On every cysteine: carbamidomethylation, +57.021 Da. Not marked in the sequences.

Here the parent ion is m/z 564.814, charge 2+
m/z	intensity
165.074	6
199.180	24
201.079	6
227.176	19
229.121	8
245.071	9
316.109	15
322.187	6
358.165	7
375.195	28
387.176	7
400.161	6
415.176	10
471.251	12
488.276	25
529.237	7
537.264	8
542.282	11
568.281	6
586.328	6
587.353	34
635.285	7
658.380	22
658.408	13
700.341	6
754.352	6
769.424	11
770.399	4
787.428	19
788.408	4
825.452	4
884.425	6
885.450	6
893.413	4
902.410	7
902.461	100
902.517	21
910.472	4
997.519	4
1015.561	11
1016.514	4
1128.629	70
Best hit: LLDEAVLAER
Confidence in the match: 0.99
Mods: none; Explained intensity: 68%; Bonds covered: 7 of 9; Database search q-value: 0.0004; Order taken from the database: A8-R10
Fragment ions: y(3) (375.195), y(4) (488.276), y(5) (587.353), y(6) (658.380), y(7) (787.428), y(8) (902.461), y(9) (1015.561), b(2) (227.176), b(4) (471.251), b(5) (542.282), y(3)-NH3 (358.165), y(7)-H2O (769.424), y(7)-NH3 (770.399), y(9)-H2O (997.519), a(2) (199.180), parent (1128.629)

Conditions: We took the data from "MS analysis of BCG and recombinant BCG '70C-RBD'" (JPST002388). The proteins underwent trypsin digestion. Mass spectrometer: TripleTOF 5600.